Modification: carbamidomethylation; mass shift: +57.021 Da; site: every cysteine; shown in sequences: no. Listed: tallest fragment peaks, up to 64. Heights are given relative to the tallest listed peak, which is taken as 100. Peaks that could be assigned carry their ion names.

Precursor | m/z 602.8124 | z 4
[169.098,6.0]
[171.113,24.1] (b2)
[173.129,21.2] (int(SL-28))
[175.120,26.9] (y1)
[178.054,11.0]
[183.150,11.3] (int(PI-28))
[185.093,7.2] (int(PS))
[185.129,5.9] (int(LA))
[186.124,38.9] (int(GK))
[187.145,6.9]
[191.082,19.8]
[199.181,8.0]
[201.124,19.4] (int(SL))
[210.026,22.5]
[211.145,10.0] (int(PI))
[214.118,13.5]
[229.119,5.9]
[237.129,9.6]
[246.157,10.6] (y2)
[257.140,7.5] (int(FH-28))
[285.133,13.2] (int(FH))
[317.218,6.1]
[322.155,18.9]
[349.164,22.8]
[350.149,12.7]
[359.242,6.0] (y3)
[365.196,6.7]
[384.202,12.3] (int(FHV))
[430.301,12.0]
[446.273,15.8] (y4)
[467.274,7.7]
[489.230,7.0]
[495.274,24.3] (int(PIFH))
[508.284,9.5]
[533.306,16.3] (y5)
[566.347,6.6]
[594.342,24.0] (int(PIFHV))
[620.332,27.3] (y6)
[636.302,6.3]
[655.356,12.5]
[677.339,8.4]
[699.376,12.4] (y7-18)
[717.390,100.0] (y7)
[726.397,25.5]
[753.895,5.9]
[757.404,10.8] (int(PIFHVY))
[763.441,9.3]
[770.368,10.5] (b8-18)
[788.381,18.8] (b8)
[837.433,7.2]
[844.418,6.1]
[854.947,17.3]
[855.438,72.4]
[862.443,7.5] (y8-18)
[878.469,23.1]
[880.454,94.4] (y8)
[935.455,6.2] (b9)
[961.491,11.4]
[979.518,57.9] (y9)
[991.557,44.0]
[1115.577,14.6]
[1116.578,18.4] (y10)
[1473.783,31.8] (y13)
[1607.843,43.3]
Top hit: GLETGKDSFPIFHVYPSSSLAR [99%]
Modified residues: none
Theoretical neutral mass: 2407.2172 Da
Precursor error: +1.4 ppm
Share of listed intensity explained: 57%
Bonds covered: 13 of 21
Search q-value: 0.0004
Taxon: Saccharomyces cerevisiae
Observed mass: 2407.220 Da
Residues whose order the peaks leave open: G1-L2, E3-S8, P10-F12

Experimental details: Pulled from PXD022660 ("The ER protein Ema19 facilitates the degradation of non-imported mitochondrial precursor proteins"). Species listed for the study: Chlamydomonas reinhardtii and Saccharomyces cerevisiae. Sample conditions: material: cell lysate; medium: full medium with 2% glucose; extract: GFP-Trap co-immunoprecipitation, on-bead tryptic digest. The peptides result from digestion with trypsin. Instrument used: Q Exactive HF. Fragment m/z values are singly charged equivalents where a charge could be assigned, and as recorded otherwise.